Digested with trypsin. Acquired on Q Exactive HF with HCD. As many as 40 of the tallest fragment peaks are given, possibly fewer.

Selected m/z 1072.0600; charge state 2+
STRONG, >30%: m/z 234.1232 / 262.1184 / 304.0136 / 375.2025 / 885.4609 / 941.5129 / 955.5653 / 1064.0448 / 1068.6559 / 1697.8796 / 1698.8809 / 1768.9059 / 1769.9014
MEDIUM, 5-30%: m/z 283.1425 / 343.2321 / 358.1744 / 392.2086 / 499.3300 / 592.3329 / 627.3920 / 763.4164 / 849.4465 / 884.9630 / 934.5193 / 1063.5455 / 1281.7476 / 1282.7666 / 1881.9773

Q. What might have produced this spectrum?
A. NFLAGDEDNVISQIQRPVK [0.99]

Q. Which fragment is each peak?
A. a2 at 234.1232; b2 at 262.1184; y3 at 343.2321; b3-NH3 at 358.1744; b3 at 375.2025; y4 at 499.3300; y5 at 627.3920; y13^2+ at 763.4164; y15^2+ at 849.4465; y16^2+ at 884.9630; y17^2+ at 941.5129; y8 at 955.5653; parent-NH3^2+ at 1063.5455; parent-NH3^2+ M+1 at 1064.0448; y9 at 1068.6559; y11 at 1281.7476; y15 at 1697.8796; y15 M+1 at 1698.8809; y16 at 1768.9059; y16 M+1 at 1769.9014; y17 at 1881.9773

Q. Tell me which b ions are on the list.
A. b2 and b3.